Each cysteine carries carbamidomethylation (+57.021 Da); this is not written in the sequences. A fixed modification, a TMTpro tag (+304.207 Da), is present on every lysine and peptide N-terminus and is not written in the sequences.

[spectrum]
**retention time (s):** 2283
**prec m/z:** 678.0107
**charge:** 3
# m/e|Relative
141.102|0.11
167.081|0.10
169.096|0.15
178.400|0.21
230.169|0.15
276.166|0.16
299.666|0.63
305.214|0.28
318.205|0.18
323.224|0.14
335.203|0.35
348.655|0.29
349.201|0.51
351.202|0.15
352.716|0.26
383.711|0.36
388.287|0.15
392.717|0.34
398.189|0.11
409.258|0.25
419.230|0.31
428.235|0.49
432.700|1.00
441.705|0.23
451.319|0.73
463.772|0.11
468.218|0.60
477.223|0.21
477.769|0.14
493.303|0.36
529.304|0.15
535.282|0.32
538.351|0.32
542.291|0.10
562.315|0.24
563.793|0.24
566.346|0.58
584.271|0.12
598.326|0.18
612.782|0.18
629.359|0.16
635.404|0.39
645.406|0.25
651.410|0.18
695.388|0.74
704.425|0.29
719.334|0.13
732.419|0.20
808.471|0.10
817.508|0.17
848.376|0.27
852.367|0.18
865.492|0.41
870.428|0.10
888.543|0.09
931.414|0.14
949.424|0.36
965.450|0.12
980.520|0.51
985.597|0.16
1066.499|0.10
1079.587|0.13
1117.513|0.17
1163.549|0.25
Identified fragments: 299.67 b(3)-H3PO4++ | 305.21 whole tag | 348.66 b(3)++ | 349.20 b(4)-H3PO4++ | 392.72 b(5)-H3PO4++ | 398.19 b(4)++ | 428.24 b(6)-H3PO4++ | 432.70 b(5)-H2O++ | 441.71 b(5)++ | 451.32 y(1) | 468.22 b(6)-H2O++ | 477.22 b(6)++ | 477.77 b(7)-H3PO4++ | 529.30 b(2) | 535.28 b(8)-H3PO4++ | 563.79 b(9)-H3PO4++ | 566.35 y(2) | 584.27 b(8)++ | 598.33 b(3)-H3PO4 | 612.78 b(9)++ | 695.39 y(3) | 808.47 y(4) | 865.49 y(5) | 980.52 y(6) | 1079.59 y(7)
Peptide: SHS[+79.9663]VSAVDGLEDK
Match confidence: 70%
Could also be: S[+79.9663]HSVSAVDGLEDK [25%]
Taxon: Homo sapiens

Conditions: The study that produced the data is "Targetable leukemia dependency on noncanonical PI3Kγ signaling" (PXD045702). Sample: Homo sapiens. The sample: extract: phosphopeptide enrichment (Fe-NTA). The protease here was trypsin. The spectra come from Orbitrap Fusion Lumos, and fragmentation was by HCD.